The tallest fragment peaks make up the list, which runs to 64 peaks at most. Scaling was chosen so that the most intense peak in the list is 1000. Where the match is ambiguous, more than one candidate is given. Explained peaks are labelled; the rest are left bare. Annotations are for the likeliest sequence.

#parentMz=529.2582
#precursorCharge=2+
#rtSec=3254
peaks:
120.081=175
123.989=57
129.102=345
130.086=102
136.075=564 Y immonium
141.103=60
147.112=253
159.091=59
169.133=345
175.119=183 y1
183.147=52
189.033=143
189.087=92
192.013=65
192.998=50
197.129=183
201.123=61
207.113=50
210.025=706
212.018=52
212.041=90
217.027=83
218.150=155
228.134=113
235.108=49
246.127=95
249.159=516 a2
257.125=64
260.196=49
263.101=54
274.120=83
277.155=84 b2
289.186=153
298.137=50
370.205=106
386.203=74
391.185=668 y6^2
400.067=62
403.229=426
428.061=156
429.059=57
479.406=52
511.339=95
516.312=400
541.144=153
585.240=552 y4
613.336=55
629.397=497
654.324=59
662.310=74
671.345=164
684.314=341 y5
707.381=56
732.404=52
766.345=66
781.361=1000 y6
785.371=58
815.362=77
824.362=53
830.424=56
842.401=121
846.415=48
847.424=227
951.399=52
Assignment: LYPVSC(+57.02)YR
How sure: 0.95
Monoisotopic mass: 1056.5063 Da
Mass error: -4.2 ppm
Matched intensity: 35%
Bond coverage: 4 of 7
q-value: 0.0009
Organism: Cricetulus griseus
Neutral mass: 1056.502 Da
Residues the ladder does not order: L1-Y2, S5-Y7

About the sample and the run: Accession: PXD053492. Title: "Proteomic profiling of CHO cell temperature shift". The sample was prepared from Cricetulus griseus. Sample conditions: strain: CHO-K1 (monoclonal antibody producing); material: cells; medium: SFM-II; treatment: temperature shift to 31 °C. enzyme=trypsin. Instrument: Orbitrap Eclipse (fragmentation by HCD).